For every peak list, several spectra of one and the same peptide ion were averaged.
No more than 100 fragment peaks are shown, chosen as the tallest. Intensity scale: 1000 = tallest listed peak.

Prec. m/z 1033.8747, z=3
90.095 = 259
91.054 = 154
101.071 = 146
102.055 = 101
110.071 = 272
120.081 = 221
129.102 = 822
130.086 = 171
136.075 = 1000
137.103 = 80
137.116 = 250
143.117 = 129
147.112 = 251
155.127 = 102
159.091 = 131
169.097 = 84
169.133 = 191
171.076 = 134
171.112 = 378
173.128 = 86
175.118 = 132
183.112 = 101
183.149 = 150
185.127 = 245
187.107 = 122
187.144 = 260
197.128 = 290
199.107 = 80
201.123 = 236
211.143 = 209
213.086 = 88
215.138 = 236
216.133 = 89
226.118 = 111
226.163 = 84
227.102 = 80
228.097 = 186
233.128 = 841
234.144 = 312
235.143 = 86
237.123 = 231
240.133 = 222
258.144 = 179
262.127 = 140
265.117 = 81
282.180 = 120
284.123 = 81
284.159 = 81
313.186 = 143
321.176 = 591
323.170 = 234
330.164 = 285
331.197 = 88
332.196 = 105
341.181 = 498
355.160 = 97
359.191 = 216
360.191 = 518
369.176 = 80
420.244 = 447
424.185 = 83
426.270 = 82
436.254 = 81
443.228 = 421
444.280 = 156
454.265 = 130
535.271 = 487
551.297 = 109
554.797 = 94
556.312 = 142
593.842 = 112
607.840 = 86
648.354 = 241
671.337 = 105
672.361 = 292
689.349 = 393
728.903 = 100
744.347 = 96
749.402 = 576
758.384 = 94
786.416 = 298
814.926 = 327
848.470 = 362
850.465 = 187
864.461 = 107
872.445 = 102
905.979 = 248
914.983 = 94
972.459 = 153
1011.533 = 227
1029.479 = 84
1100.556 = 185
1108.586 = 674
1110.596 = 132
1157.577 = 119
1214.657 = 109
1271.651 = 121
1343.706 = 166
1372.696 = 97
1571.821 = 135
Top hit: IGSTIKTDREIELDGVTYPYVTIDVSSK
P(correct): 99%
Mods: none
Taxon: Escherichia coli
Matched peaks: Imm-E = 102.055, y1-H2O = 129.102, y1-NH3 = 130.086, Imm-Y = 136.075, a2 = 143.117, y1 = 147.112, internal-VS-H2O = 169.097, b2 = 171.112, internal-VT-CO = 173.128, internal-VT-H2O = 183.112, internal-VS = 187.107, internal-TI-CO = 187.144, internal-TI-H2O = 197.128, internal-VT = 201.123, internal-TI = 215.138, y2-H2O = 216.133, y2 = 234.144, y2 M+1 = 235.143, internal-TY-CO = 237.123, b3-H2O = 240.133, b3 = 258.144, internal-TY = 265.117, y3 = 321.176, internal-TID = 330.164, a4 = 331.197, b4-H2O = 341.181, b4 = 359.191, internal-PYV = 360.191, y4 = 420.244, internal-YPY = 424.185, internal-TIKT = 444.280, b5-H2O = 454.265, y5 = 535.271, b10²⁺ = 551.297, y10²⁺ = 554.797, b11²⁺ = 607.840, y6 = 648.354, b12²⁺ = 672.361, internal-PYVTID = 689.349, b13²⁺ = 728.903, y7 = 749.402, b14²⁺ = 786.416, b15²⁺ = 814.926, y8 = 848.470, b16²⁺ = 864.461, b17-H2O²⁺ = 905.979, b17²⁺ = 914.983, y9 = 1011.533, y10 = 1108.586, y11 = 1271.651, b12 = 1343.706, y12 = 1372.696, b14 = 1571.821

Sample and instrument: This one is from Escherichia coli. Fragmentation mode: HCD.